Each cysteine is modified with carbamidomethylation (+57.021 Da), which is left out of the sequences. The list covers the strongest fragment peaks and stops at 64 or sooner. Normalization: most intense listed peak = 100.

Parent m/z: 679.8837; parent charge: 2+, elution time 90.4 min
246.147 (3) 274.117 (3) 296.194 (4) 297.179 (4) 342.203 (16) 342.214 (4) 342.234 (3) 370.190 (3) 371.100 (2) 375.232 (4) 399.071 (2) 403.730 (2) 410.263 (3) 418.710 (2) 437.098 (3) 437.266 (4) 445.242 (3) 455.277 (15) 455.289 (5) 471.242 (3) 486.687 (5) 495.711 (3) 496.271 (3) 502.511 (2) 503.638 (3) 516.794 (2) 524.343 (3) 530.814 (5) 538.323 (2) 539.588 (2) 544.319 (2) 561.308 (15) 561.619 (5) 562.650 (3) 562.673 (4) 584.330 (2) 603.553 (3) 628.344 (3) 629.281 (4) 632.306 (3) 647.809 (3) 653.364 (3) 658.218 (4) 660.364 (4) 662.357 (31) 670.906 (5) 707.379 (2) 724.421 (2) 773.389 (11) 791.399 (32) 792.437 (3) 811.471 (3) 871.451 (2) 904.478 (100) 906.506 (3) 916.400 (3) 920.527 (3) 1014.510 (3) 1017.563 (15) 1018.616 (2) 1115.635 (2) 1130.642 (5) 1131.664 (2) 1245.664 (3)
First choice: LDLLLETWISR - confident
Elemental formula: C63H103N15O18; Mass error: -5.7 ppm; Cleavages seen: 8 of 10; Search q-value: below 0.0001; Source protein: Beta-1,3-N-acetylglucosaminyltransferase lunatic fringe (LFNG, Q2KJ92)
Assignments: 342.203 -> b3, 375.232 -> y3, 437.266 -> b4-H2O, 455.289 -> b4, 561.308 -> y4, 662.357 -> y5, 773.389 -> y6-H2O, 791.399 -> y6, 904.478 -> y7, 1017.563 -> y8, 1130.642 -> y9, 1245.664 -> y10

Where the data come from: Source species: Bos taurus. Recorded for this sample: strain: Holstein (donor dams); material: pooled embryos; setting: developed in vivo; time: blastocyst. Digestion was done with trypsin. Mass spectrometer used: timsTOF Pro.